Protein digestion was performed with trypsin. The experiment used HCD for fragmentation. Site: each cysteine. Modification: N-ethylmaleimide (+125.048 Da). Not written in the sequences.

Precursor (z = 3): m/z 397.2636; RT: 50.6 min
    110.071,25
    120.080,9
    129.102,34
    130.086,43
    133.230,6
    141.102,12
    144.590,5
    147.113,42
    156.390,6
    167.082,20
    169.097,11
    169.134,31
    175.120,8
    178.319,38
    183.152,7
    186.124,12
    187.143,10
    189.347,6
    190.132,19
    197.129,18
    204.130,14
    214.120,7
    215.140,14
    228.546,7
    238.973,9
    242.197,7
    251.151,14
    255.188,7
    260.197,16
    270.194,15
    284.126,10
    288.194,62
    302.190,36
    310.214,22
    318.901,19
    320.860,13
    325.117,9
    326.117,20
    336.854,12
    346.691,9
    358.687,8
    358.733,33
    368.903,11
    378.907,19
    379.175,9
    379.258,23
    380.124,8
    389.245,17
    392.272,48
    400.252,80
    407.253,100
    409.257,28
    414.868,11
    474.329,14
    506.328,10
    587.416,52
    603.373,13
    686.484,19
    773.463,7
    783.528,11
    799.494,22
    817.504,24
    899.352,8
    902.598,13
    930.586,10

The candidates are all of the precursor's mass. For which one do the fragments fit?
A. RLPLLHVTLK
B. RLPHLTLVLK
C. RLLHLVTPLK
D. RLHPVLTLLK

Answer: D
The b and y ions that match come to 4 for A, 5 for B, 4 for C and 17 for D.

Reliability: high
Identified fragments: 110.071 (immonium H) | 129.102 (y1-H2O) | 130.086 (y1-NH3) | 147.113 (y1) | 169.134 (int(PV-CO)) | 187.143 (y3++) | 197.129 (int(PV)) | 204.130 (b3++) | 215.140 (int(LT)) | 242.197 (a2) | 251.151 (int(LH)) | 260.197 (y2) | 270.194 (b2) | 302.190 (b5++) | 310.214 (int(PVL)) | 358.733 (b6++) | 379.258 (a3) | 389.245 (b3-H2O) | 392.272 (y7++) | 400.252 (b7-H2O++) | 407.253 (b3) | 409.257 (b7++) | 474.329 (y4) | 587.416 (y5) | 603.373 (b5) | 686.484 (y6) | 783.528 (y7) | 799.494 (b7-H2O) | 817.504 (b7) | 902.598 (y8-H2O) | 930.586 (b8)